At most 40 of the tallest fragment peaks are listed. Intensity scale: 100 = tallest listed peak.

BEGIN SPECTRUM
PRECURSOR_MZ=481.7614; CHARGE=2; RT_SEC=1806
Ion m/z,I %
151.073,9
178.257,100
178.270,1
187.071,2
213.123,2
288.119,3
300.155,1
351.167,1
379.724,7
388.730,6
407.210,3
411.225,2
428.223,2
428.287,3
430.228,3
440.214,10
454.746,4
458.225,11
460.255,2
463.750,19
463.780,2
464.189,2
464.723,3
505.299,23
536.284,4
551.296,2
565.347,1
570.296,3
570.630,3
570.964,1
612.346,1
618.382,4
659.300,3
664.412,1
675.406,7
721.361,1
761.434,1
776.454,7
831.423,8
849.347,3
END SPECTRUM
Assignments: 505.299 y5, 458.225 b5, 440.214 b5-18, 831.423 b9, 776.454 y8, 379.724 y8-18^2, 675.406 y7, 388.730 y8^2, 618.382 y6, 407.210 b9-18^2, 430.228 a5, 288.119 b3, 187.071 b2
What it could be: {"GETGIGKSTL": "80%", "GETGLGKSTL": "15%"}
The I/L forms fit the peaks equally well.
Measured neutral mass: 961.508 Da

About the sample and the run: Taxon: Homo sapiens. Undigested sample; no protease applied. Run on Orbitrap Fusion Lumos, fragmented with CID.